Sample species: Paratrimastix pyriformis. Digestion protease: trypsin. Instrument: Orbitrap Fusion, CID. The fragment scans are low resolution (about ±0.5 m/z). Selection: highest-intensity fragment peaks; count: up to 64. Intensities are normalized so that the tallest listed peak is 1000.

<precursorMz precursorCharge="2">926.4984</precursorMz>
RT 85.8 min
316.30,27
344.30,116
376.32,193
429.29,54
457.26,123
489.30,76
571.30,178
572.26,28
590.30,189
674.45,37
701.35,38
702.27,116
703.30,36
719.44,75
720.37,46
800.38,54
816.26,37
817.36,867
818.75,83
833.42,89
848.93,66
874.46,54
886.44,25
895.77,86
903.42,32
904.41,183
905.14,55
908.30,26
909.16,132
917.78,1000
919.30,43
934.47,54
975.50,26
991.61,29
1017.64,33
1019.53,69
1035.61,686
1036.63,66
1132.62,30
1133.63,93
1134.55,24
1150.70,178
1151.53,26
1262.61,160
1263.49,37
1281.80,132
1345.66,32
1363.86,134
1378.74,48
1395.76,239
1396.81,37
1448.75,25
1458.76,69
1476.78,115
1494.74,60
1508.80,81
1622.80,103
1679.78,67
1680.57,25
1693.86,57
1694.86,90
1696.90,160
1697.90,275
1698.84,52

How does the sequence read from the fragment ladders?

Precursor (2+) at m/z 926.4984: neutral mass 1850.982 Da.

y ladder, starting at 19.018 for water plus a proton, read from the C-terminus:
y1 376.32: +357.30 = K(+229.16)
y2 489.30: +112.98 = L/I
y3 590.30: +101.00 = T
y4 719.44: +129.14 = E
y5 833.42: +113.98 = N
y6 934.47: +101.05 = T
y7 1035.61: +101.14 = T
y8 1150.70: +115.09 = D
y9 1281.80: +131.10 = M
y10 1395.76: +113.96 = N
y11 1508.80: +113.04 = L/I
Intact peptide (MH+) less the final y ion: 343.19 = N with the terminal +229.16

b series, read from the N-terminus, starting from a proton (1.007):
b1 344.30: +343.29 = N with the terminal +229.16
b2 457.26: +112.96 = L/I
b3 571.30: +114.04 = N
b4 702.27: +130.97 = M
b5 817.36: +115.09 = D
b7 1019.53: +202.17 = maybe A + M, or D + S, or T + T; order not shown
b8 1133.63: +114.10 = N
b9 1262.61: +128.98 = E
b10 1363.86: +101.25 = T
b11 1476.78: +112.92 = L/I
From the final b ion to the full peptide (MH+, water subtracted): 357.20 = K(+229.16)

The matched peptide is [TMT6plex]-NLNMDTTNETLK[TMT6plex], calculated mass 1850.981 Da. Caveat: nothing in these steps tells L from I.

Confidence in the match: 99%
Assigned peaks:
917.78 prec-H2O++
817.36 b5
1035.61 y7
1395.76 y10
376.32 y1
590.30 y3
571.30 b3
1150.70 y8
1262.61 b9
1363.86 b10
1281.80 y9
457.26 b2
344.30 b1
702.27 b4
1476.78 b11
1133.63 b8
833.42 y5
1508.80 y11
489.30 y2
719.44 y4
1019.53 b7
1458.76 b11-H2O
1036.63 y7 isotope
934.47 y6
800.38 b5-NH3
429.29 a2
1378.74 y10-NH3
720.37 y4 isotope
701.35 y4-H2O
674.45 a4
1396.81 y10 isotope
1263.49 b9 isotope
703.30 b4 isotope
1017.64 y7-H2O
1345.66 b10-H2O
1132.62 y8-H2O
991.61 a7
572.26 b3 isotope
316.30 a1
1151.53 y8 isotope
1448.75 a11
1134.55 b8 isotope